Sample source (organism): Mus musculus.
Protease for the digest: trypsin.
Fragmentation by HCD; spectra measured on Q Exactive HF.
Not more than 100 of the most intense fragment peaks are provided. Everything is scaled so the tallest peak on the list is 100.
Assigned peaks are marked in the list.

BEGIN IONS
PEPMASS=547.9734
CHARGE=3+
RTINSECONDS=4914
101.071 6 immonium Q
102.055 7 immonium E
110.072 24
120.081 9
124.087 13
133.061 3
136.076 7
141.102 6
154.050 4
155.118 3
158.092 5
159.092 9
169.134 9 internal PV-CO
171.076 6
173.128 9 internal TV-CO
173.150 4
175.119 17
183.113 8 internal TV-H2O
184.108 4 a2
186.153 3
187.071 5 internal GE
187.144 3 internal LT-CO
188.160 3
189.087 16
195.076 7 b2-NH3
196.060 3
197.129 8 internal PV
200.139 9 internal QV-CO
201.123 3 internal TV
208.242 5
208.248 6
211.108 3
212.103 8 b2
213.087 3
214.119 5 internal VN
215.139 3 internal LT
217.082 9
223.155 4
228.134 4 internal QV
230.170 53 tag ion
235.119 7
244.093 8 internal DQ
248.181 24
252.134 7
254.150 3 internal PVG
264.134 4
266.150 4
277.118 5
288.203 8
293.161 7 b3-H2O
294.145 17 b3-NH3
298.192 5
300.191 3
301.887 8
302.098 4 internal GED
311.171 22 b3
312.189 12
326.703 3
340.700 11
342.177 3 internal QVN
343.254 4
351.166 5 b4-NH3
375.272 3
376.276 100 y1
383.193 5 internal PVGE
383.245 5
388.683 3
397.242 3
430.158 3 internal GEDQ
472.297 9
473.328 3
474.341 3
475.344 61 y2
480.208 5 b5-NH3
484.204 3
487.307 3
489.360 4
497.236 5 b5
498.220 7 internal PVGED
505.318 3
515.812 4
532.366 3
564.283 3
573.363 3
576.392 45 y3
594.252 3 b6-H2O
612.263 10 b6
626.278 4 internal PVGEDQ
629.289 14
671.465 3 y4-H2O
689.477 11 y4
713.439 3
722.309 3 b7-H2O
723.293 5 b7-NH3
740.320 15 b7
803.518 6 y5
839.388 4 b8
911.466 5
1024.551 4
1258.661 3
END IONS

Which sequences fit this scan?
NPVGEDQVNLTVK(+229.16)
Conf.: secure, 99%

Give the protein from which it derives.
Myosin-binding protein C, cardiac-type (Mybpc3, O70468), residues 751 to 763.

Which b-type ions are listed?
b2, b3, b5, b6, b7 and b8.